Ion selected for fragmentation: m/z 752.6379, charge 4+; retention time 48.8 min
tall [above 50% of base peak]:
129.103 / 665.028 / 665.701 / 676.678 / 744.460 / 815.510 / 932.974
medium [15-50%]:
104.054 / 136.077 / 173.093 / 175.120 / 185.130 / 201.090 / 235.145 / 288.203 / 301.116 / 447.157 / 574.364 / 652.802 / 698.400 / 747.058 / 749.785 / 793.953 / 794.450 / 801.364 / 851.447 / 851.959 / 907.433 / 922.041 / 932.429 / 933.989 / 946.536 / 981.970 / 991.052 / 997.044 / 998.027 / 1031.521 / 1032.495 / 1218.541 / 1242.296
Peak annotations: [(574.36, "y5"), (744.46, "y7"), (815.51, "y8"), (946.54, "y9"), (201.09, "b2"), (447.16, "b4"), (932.43, "b17^2+"), (981.97, "b18^2+"), (1031.52, "b19^2+"), (129.10, "y1-18"), (173.09, "a2"), (104.05, "imm(M)")]
Peptide: AEMDIPVFHDDQHGTAVVVMAGLINSLK
Estimated probability: 0.90
Close rivals: none
Modified residues: none; Monoisotopic mass: 3006.4943 Da; Matched intensity: 32%; Protein match: Malate dehydrogenase (Oxaloacetate-decarboxylating) (DEACI_2825, A0A8S0XCG2); Residues: 149-176; Measured neutral mass: 3006.522 Da; Order not fixed by the main ion series: A1-E2, M3-D4, I5-V17, G22-L23, I24-K28

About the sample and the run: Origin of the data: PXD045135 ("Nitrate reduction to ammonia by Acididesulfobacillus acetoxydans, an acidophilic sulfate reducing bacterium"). The sample comes from Acididesulfobacillus acetoxydans. Recorded for this sample: strain: DSM 29876; material: cells; medium: anoxic basal medium with glycerol and yeast extract; time: mid-exponential phase; treatment: nitrate as electron acceptor (20 mM nitrate). The digest was prepared with trypsin. Mass spectrometer Orbitrap Exploris 480, fragmentation HCD.